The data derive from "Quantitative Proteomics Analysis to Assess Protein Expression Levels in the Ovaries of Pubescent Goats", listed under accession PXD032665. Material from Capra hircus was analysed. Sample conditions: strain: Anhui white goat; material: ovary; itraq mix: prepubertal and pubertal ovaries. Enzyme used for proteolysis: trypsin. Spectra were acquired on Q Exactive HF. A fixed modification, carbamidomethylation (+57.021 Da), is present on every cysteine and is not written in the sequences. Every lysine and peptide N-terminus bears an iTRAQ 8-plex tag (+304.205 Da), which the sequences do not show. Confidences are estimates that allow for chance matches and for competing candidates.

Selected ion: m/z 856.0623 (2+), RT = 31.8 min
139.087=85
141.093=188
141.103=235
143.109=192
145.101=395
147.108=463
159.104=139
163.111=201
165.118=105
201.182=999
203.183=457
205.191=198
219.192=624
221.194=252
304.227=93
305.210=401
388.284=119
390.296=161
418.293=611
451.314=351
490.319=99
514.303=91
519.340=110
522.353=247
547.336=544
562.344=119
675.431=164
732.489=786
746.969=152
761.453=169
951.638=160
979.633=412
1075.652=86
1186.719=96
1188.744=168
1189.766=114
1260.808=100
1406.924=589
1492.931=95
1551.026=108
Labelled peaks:
m/z 451.314: y1 +K
m/z 522.353: y2 +A
m/z 732.489: y4 +PL
m/z 418.293: b1 +L
m/z 547.336: b2 +E
m/z 979.633: b3 +K
m/z 1189.766: b5 +PL
m/z 1260.808: b6 +A
m/z 390.296: a1
m/z 519.340: a2
m/z 951.638: a3
m/z 305.210: cleaved tag
Ranking:
1) LEKPLAK | confident
PTMs: only the fixed ones
Chemical formula: C58[13C]21H139N18[15N]3O19
Intensity explained: 37%
Backbone bonds with an ion: 5 of 6
Protein's organism: Capra hircus
Neutral mass: 1710.110 Da